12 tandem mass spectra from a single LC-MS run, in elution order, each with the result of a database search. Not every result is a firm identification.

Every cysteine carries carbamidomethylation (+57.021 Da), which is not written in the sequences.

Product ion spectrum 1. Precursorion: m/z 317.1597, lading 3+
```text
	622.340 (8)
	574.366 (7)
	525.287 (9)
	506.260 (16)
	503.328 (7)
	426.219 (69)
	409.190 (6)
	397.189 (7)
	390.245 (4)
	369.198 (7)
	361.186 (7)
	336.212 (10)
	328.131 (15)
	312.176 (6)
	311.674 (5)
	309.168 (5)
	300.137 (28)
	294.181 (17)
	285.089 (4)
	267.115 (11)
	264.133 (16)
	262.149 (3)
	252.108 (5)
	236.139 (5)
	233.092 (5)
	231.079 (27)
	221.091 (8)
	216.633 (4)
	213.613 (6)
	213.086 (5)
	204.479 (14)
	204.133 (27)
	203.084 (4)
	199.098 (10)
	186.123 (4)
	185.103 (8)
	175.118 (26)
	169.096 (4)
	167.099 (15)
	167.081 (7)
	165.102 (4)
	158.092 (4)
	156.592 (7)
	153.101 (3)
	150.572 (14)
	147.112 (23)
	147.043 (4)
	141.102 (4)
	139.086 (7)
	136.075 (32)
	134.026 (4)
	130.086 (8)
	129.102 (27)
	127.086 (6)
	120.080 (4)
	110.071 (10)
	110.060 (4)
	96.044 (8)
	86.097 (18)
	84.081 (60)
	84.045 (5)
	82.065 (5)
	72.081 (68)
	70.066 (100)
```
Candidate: [Delta:H(2)C(2)]-M[Oxidation]GPPVGGHR
Chance of being right: 0.80
Ions assigned: 70.066: imm(P) | 426.219: y4 | 72.081: imm(V) | 300.137: a3 | 231.079: b2 | 175.118: y1 | 294.181: internal-PPV | 264.133: b3-CH4SO | 328.131: b3 | 110.071: imm(H) | 525.287: y5 | 622.340: y6 | 185.103: y3++ | 167.081: b2-CH4SO | 156.592: y2++ | 361.186: b4-CH4SO | 369.198: y3 | 213.613: y4++ | 312.176: y2 | 409.190: y4-NH3 | 252.108: internal-GGH | 311.674: y6++ | 158.092: y1-NH3 | 203.084: a2

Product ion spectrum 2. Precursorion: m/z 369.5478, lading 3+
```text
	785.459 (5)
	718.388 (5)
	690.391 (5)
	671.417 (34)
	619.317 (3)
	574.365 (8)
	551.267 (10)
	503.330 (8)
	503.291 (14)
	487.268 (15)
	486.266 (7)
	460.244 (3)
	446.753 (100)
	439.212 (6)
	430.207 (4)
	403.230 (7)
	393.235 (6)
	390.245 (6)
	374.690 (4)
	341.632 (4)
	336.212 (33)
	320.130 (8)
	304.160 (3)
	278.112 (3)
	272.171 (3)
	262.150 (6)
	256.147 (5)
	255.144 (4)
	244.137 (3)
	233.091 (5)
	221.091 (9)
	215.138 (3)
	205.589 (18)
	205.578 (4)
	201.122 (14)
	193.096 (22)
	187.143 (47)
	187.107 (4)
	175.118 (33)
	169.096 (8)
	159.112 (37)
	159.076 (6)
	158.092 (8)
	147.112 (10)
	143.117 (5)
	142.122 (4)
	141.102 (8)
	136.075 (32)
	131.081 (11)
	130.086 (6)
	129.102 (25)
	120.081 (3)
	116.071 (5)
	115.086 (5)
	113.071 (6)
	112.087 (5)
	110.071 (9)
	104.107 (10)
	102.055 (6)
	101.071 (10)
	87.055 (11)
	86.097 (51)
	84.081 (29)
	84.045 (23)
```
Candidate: RYNPALKSR as its M+2 isotope
Chance of being right: 0.99
Order not fixed by the main ion series: R1-Y2
Ions assigned: 86.097: imm(L/I) | 671.417: y6 | 175.118: y1 | 336.212: y6++ | 136.075: imm(Y) | 84.081: imm(K-NH3) | 87.055: imm(N) | 574.365: y5 | 503.330: y4 | 158.092: y1-NH3 | 390.245: y3 | 262.150: y2 | 393.235: y7++ | 112.087: imm(R-NH3) | 785.459: y7 | 244.137: y2-H2O

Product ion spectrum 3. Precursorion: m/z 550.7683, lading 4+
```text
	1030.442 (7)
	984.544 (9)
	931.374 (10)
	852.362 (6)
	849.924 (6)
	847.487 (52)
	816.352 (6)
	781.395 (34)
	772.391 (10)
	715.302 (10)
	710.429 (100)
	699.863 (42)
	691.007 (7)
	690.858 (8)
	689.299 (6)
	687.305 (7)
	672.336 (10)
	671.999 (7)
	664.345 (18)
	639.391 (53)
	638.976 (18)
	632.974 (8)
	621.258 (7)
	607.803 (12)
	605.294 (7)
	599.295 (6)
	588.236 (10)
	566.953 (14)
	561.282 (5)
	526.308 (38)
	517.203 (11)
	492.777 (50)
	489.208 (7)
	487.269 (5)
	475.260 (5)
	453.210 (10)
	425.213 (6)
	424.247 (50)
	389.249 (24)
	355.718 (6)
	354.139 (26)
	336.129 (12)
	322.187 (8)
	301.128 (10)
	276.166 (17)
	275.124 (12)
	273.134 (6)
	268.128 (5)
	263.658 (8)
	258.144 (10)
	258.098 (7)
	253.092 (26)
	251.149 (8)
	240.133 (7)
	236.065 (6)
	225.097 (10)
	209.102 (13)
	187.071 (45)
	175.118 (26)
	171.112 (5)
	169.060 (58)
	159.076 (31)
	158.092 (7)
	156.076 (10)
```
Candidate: [Acetyl]-SGVTDHYALDDHHALHLTR
Chance of being right: 0.90
Order not fixed by the main ion series: none
Ions assigned: 710.429: y6 | 169.060: b2-H2O | 639.391: y5 | 847.487: y7 | 424.247: y7++ | 492.777: y8++ | 187.071: b2 | 699.863: y12++ | 526.308: y4 | 781.395: y13++ | 159.076: a2 | 253.092: internal-DH | 175.118: y1 | 354.139: internal-TDH | 389.249: y3 | 638.976: y16+++ | 664.345: y11++ | 276.166: y2 | 566.953: y14+++ | 209.102: internal-HA | 275.124: internal-HH | 336.129: internal-TDH-H2O | 607.803: y10++ | 517.203: internal-TDHY | 772.391: y13-H2O++ | 672.336: y17+++ iso1 | 258.144: a3 | 453.210: internal-VTDH | 225.097: internal-DH-CO | 301.128: internal-HY | 984.544: y8 | 690.858: y12-H2O++ | 322.187: internal-HAL | 263.658: y4++ | 251.149: internal-LH | 671.999: y17+++ | 691.007: y18+++ | 605.294: y15+++ | 158.092: y1-NH3 | 621.258: b6-H2O | 273.134: internal-HY-CO | 355.718: y6++ | 849.924: y14++ | 599.295: y10-NH3++ | 268.128: b3-H2O

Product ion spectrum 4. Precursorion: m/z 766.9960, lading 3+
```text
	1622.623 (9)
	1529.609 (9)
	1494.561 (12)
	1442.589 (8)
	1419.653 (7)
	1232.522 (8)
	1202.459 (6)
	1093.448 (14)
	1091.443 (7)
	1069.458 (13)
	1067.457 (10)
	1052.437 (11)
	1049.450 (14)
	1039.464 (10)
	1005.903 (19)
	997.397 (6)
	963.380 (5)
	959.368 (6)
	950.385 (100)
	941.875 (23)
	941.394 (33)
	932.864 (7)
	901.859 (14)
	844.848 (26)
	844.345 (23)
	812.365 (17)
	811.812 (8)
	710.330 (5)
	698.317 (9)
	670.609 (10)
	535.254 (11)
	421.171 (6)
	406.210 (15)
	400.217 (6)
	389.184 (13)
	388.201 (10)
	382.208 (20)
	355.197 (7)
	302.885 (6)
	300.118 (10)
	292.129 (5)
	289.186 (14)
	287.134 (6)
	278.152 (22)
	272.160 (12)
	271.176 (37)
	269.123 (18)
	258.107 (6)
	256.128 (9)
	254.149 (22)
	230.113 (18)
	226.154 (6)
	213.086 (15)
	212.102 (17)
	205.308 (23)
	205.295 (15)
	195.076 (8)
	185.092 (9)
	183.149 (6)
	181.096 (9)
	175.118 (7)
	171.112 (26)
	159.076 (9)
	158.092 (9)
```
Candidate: not identified

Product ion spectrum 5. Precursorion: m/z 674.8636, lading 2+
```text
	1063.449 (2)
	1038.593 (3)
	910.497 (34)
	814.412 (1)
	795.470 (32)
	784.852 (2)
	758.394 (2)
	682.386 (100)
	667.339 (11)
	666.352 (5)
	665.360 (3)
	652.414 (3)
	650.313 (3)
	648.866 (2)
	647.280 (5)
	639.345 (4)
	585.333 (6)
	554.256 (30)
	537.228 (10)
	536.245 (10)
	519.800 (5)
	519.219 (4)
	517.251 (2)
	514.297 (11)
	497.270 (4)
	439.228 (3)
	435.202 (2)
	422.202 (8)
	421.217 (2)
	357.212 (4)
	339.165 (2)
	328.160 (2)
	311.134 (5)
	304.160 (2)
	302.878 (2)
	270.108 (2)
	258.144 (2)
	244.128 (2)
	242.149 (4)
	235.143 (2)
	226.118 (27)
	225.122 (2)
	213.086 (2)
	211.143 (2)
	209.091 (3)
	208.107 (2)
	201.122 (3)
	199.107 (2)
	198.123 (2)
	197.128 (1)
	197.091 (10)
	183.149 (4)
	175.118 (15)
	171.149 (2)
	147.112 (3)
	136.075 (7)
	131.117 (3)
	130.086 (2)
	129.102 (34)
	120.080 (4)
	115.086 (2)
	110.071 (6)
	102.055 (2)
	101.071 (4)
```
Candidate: VN[Ammonia-loss]NKDLPAPIER
Chance of being right: 0.65
Close rivals: VNN[Ammonia-loss]KDLPAPIER (0.10)
The site of the modification is ambiguous.
Ions assigned for the leading candidate: 682.386: y6 | 910.497: y8 | 795.470: y7 | 554.256: b5 | 175.118: y1 | 667.339: b6 | 514.297: y4 | 536.245: b5-H2O | 197.091: b2 | 537.228: b5-NH3 | 422.202: b4-NH3 | 585.333: y5 | 311.134: b3 | 519.800: y9++ | 666.352: p-NH3++ | 497.270: y4-NH3 | 357.212: internal-KDL | 183.149: internal-LP-CO | 639.345: a6 | 439.228: b4 | 650.313: b6-NH3 | 1038.593: y9 | 665.360: y6-NH3 | 211.143: internal-LP | 421.217: b4-H2O | 102.055: imm(E) | 244.128: internal-KD | 304.160: y2

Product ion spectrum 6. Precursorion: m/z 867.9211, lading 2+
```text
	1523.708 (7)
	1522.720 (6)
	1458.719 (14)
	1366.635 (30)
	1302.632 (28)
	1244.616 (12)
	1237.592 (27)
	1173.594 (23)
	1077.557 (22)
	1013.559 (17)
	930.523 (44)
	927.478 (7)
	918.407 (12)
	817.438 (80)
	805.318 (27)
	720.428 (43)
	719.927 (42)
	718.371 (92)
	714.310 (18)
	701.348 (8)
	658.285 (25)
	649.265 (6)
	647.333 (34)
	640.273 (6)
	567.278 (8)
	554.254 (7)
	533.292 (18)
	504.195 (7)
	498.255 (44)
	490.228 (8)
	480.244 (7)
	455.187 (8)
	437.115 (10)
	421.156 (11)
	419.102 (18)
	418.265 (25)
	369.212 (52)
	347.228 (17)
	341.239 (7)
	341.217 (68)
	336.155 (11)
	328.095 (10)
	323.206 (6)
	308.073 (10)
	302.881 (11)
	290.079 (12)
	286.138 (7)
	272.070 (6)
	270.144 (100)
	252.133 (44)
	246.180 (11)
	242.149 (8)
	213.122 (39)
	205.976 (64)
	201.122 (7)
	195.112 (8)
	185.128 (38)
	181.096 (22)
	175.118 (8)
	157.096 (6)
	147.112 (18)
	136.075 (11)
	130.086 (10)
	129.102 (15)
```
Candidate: [Delta:H(2)C(2)]-VSGVECM[Oxidation]IVANDATVK
Chance of being right: 0.90
Order not fixed by the main ion series: V1-S2
Ions assigned: 270.144: b3 | 718.371: y7 | 817.438: y8 | 341.217: a4 | 369.212: b4 | 498.255: b5 | 252.133: b3-H2O | 930.523: y9 | 213.122: b2 | 185.128: a2 | 647.333: y6 | 1366.635: y12 | 1302.632: y12-CH4SO | 805.318: b7 | 1237.592: y11 | 658.285: b6 | 418.265: y4 | 1173.594: y11-CH4SO | 1077.557: y10 | 533.292: y5 | 419.102: internal-ECM[Oxidation]-H2O | 147.112: y1 | 1013.559: y10-CH4SO | 347.228: y3 | 129.102: y1-H2O | 1458.719: y14-CH4SO | 290.079: internal-EC | 918.407: b8 | 421.156: internal-CM[Oxidation]I | 246.180: y2 | 130.086: y1-NH3 | 437.115: internal-ECM[Oxidation] | 308.073: internal-CM[Oxidation] | 242.149: a3 | 701.348: y7-NH3 | 195.112: b2-H2O | 201.122: internal-TV | 286.138: internal-GVE | 480.244: b5-H2O | 1522.720: y14 | 272.070: internal-EC-H2O | 640.273: b6-H2O | 157.096: internal-GV

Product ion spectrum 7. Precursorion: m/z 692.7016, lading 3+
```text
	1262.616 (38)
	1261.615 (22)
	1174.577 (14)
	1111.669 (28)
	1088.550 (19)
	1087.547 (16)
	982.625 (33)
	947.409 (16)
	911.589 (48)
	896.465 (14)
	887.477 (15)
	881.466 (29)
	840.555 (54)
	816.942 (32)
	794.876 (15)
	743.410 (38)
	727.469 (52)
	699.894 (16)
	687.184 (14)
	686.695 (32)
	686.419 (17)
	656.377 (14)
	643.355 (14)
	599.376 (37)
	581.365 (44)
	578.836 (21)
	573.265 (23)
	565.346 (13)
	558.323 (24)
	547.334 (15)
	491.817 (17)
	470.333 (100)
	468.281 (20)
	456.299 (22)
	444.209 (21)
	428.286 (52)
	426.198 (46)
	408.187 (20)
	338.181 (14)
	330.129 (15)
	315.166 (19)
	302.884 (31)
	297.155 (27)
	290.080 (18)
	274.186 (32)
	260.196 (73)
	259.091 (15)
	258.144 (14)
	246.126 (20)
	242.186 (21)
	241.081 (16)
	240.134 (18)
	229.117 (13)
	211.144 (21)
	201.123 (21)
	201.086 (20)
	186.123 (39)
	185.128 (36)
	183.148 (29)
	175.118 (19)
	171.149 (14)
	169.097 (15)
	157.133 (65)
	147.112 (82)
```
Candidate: EGKQ[Deamidated]FSSAEEAALKEPIIK
Chance of being right: 0.99
Order not fixed by the main ion series: E1-K3, A8-E9, P16-I17
Ions assigned: 470.333: y4 | 147.112: y1 | 260.196: y2 | 157.133: internal-AL-CO | 840.555: y7 | 727.469: y6 | 911.589: y8 | 426.198: b4-H2O | 581.365: y5-H2O | 186.123: internal-GK | 743.410: y14++ | 599.376: y5 | 185.128: internal-AL | 982.625: y9 | 816.942: y15++ | 686.695: p-H2O+++ | 183.148: internal-PI-CO | 881.466: y16++ | 1111.669: y10 | 297.155: b3-H2O | 573.265: b5-H2O | 456.299: y8++ | 211.144: internal-PI | 444.209: b4 | 242.186: y2-H2O | 468.281: internal-LKEP | 201.086: internal-AE | 315.166: b3 | 491.817: y9++ | 947.409: b9-H2O | 241.081: internal-EE-H2O | 699.894: y13++ | 794.876: b15-H2O++ | 259.091: internal-EE | 330.129: internal-AEE | 547.334: y10-H2O++ | 258.144: internal-KQ[Deamidated] | 656.377: y12++

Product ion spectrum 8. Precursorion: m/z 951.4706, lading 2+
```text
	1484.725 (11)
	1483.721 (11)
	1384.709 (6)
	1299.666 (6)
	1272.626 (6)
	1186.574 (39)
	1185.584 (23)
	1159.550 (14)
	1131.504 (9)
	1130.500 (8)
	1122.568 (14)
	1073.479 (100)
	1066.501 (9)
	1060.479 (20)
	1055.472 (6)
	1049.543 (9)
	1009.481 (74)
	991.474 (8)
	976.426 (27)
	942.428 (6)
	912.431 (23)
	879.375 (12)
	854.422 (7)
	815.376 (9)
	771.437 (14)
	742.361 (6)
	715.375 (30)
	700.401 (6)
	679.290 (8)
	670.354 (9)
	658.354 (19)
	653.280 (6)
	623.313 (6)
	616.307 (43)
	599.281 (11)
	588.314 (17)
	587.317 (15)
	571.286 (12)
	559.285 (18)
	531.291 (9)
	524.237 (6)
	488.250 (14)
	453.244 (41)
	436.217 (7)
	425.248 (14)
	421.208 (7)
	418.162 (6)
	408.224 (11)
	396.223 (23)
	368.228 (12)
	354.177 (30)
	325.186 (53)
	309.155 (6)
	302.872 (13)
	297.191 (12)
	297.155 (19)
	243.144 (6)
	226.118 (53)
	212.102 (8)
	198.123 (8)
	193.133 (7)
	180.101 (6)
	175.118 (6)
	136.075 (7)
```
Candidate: SVSSRSSSCKSLLSSSSR
Chance of being right: 0.30
Ions assigned: 1066.501: b10 | 436.217: y4 | 175.118: y1

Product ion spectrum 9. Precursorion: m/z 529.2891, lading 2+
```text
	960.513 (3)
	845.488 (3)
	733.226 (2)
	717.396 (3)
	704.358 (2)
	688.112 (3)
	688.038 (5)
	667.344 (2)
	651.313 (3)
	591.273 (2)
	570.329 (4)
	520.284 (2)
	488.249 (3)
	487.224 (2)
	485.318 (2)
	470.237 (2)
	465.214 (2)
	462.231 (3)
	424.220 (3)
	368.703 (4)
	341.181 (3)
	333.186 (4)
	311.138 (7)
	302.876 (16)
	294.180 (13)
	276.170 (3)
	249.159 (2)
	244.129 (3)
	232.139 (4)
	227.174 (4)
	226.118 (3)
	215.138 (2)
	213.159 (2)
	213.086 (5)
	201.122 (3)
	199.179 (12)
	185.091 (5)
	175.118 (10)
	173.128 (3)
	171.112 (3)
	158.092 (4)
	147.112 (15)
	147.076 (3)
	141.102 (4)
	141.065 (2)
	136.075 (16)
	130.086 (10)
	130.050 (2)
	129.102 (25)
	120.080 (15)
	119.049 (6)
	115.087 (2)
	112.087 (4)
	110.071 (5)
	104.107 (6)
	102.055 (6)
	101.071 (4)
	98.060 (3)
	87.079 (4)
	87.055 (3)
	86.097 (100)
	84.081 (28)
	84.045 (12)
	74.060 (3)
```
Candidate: PDKFYIFK
Chance of being right: 0.99
Peptide ends: one end was not made by the enzyme | Order not fixed by the main ion series: none
Ions assigned: 86.097: imm(L/I) | 84.081: imm(K-NH3) | 129.102: y1-H2O | 136.075: imm(Y) | 120.080: imm(F) | 147.112: y1 | 294.180: y2 | 130.086: y1-NH3 | 311.138: internal-FY | 213.086: b2 | 185.091: a2 | 570.329: y4 | 960.513: y7 | 341.181: b3 | 424.220: internal-FYI | 717.396: y5 | 488.249: b4 | 845.488: y6 | 244.129: internal-DK | 651.313: b5 | 276.170: y2-H2O | 470.237: b4-H2O | 520.284: p-H2O++

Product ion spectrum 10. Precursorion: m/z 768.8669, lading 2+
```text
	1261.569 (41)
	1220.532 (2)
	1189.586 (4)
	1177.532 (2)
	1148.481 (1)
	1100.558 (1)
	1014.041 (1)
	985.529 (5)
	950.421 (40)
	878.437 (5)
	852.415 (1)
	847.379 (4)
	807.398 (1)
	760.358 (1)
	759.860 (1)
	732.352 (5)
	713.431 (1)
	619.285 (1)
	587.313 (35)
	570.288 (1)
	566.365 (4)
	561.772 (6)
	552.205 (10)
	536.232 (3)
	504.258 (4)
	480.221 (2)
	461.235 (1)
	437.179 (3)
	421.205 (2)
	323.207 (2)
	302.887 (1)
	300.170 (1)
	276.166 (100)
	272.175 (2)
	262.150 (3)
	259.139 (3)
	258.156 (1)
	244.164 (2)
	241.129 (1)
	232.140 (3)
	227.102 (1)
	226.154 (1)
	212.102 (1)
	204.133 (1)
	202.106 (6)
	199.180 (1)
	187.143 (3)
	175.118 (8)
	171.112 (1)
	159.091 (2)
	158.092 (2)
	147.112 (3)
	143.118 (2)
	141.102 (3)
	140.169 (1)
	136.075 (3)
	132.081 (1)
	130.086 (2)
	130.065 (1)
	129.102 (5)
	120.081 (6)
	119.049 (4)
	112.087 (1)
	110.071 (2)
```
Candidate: LWDDGIIDPVDTR with a sodium ion in place of a proton (+21.982 Da) (unlocalised)
Chance of being right: 0.90
Ions assigned: 276.166: y2 | 1261.569: b11 | 950.421: b8 | 587.313: y5 | 552.205: b4 | 175.118: y1 | 985.529: y9 | 437.179: b3 | 259.139: y2-NH3 | 143.118: internal-GI-CO | 158.092: y1-NH3 | 159.091: imm(W) | 272.175: a2 | 1220.532: y11-NH3 | 570.288: y5-NH3 | 258.156: y2-H2O | 760.358: p-NH3++ | 759.860: p-H2O++ | 171.112: internal-GI | 112.087: imm(R-NH3) | 1100.558: y10 | 300.170: b2 | 619.285: y11++

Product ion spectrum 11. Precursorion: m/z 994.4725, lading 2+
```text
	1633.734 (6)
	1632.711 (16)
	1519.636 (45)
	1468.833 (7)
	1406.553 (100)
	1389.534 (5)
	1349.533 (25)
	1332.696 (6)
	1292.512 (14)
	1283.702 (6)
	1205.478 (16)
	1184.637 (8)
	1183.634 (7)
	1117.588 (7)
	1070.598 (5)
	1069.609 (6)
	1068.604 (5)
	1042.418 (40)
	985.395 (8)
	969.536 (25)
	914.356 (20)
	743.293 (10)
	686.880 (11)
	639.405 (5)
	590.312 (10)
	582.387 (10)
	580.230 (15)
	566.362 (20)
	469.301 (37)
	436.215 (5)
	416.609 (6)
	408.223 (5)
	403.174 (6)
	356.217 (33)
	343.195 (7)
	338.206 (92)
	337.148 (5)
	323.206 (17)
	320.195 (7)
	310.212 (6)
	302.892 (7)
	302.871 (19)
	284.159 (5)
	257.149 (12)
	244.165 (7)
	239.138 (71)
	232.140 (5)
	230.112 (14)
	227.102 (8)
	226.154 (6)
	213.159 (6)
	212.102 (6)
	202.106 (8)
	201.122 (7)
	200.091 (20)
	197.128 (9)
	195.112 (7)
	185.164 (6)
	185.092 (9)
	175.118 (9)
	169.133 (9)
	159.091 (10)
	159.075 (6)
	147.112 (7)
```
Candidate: [Acetyl]-ITVIIGGSYGAGNYGMCGR
Chance of being right: 0.85
Order not fixed by the main ion series: I1-T2, G12-N13, G15-C17
Ions assigned: 1406.553: y14 | 338.206: b3-H2O | 239.138: b2-H2O | 1519.636: y15 | 1042.418: y10 | 469.301: b4 | 356.217: b3 | 1349.533: y13 | 914.356: y8 | 1632.711: y16 | 1205.478: y11 | 580.230: y5 | 1292.512: y12 | 257.149: b2 | 743.293: y6 | 582.387: b5 | 175.118: y1 | 985.395: y9 | 201.122: internal-TV | 185.164: internal-VI-CO | 213.159: internal-VI | 639.405: b6 | 1389.534: y14-NH3 | 232.140: y2

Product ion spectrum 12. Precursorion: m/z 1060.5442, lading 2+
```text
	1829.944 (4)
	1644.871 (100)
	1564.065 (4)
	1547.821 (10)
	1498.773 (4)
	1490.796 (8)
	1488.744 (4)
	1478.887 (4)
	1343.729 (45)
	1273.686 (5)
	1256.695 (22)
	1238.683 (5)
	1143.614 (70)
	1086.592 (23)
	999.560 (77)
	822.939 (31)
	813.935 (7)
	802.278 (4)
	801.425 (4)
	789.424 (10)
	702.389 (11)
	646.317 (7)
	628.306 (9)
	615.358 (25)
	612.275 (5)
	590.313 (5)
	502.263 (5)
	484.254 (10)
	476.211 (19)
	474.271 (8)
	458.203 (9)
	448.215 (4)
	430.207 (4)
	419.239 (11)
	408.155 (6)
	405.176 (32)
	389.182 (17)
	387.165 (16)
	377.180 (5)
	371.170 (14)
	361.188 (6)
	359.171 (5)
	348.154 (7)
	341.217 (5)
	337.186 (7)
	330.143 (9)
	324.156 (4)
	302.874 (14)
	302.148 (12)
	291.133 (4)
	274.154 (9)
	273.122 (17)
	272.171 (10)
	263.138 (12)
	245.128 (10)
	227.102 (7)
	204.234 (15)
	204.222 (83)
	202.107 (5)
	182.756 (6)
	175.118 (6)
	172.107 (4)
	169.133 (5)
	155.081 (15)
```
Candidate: [Acetyl]-TFGGAPGFSLGSPLSSPVFPR
Chance of being right: 0.65
Ions assigned: 1644.871: y16 | 999.560: y9 | 1143.614: y11 | 1343.729: y13 | 405.176: b4 | 822.939: y16++ | 615.358: y5 | 1086.592: y10 | 1256.695: y12 | 476.211: b5 | 389.182: internal-PGFS | 273.122: b2-H2O | 387.165: b4-H2O | 155.081: internal-PG | 302.148: internal-PGF | 263.138: a2 | 419.239: y3 | 702.389: y6 | 245.128: internal-FP | 272.171: y2 | 1547.821: y15 | 789.424: y7 | 458.203: b5-H2O | 330.143: b3-H2O | 1490.796: y14 | 813.935: y16-H2O++ | 348.154: b3 | 175.118: y1 | 377.180: a4 | 612.275: b7-H2O | 502.263: internal-PGFSL | 1238.683: y12-H2O | 1829.944: y19 | 448.215: a5 | 291.133: b2

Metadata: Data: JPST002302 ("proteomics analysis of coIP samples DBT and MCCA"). Origin (species): Mus musculus. Conditions of this sample: genotype: wild type; treatment: anti-MCCA antibody pull-down. The protease used was trypsin. The peptide ions were fragmented by HCD; the mass spectrometer was Q Exactive.